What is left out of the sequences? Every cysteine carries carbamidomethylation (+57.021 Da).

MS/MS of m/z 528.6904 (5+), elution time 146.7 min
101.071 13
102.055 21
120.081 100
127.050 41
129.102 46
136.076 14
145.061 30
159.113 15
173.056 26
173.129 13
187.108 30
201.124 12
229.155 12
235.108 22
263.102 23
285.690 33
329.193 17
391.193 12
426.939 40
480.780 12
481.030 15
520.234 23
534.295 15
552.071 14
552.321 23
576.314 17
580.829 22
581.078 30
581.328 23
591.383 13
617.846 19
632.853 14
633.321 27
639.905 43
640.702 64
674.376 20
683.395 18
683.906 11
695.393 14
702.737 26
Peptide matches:
1. GDFDVSVPKVEGTLKGPEVDLKGPR (prob. 90%)
Calculated mass: 2638.3966 Da; Precursor mass error: +7.2 ppm
Peak labels: 329.193 = y3 | 285.690 = y5(2+) | 534.295 = y10(2+) | 640.702 = y18(3+) | 702.737 = y20(3+) | 173.056 = b2 | 145.061 = a2 | 102.055 = immonium E | 120.081 = immonium F

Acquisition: The sample was taken from Homo sapiens. Sample conditions: material: breast tumour tissue (FFPE) spiked with super-SILAC mix. Peptides were generated by digestion with trypsin. How were the ions fragmented? By HCD.